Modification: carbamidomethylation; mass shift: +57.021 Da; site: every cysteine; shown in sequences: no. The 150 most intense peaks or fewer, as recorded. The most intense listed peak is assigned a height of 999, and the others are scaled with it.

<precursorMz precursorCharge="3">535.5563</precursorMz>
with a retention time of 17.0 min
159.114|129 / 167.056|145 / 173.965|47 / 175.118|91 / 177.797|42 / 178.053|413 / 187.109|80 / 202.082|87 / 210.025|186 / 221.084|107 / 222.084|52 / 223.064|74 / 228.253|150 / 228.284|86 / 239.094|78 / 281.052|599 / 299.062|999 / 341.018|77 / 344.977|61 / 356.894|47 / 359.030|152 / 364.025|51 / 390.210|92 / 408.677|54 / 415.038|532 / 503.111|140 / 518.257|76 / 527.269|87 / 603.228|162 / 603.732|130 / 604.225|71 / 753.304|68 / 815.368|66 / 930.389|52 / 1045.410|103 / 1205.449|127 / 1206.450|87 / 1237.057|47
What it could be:
1. VSGGVCDDCQHNTR (very high, 99%)
Elemental formula: C60H97N23O25S2 | Monoisotopic mass: 1603.6467 Da | Mass error: +0.2 ppm | Intensity explained: 23% | Cleavages seen: 9 of 13 | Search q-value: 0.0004 | Measured neutral mass: 1603.647 Da
Identified fragments: 603.228: y9²⁺, 603.732: y9²⁺ iso1, 159.114: a2, 1205.449: y9, 1045.410: y8, 390.210: y3, 175.118: y1, 527.269: y4, 1206.450: y9 iso1, 187.109: b2, 753.304: y13²⁺, 815.368: y6, 930.389: y7

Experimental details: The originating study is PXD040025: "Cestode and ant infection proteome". The analysed material came from Temnothorax nylanderi. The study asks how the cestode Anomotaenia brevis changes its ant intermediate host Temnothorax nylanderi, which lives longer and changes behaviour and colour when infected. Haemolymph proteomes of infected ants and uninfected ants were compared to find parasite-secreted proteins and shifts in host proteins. Protease for the digest: trypsin. Instrument used: Q Exactive HF. Fragmentation used: HCD.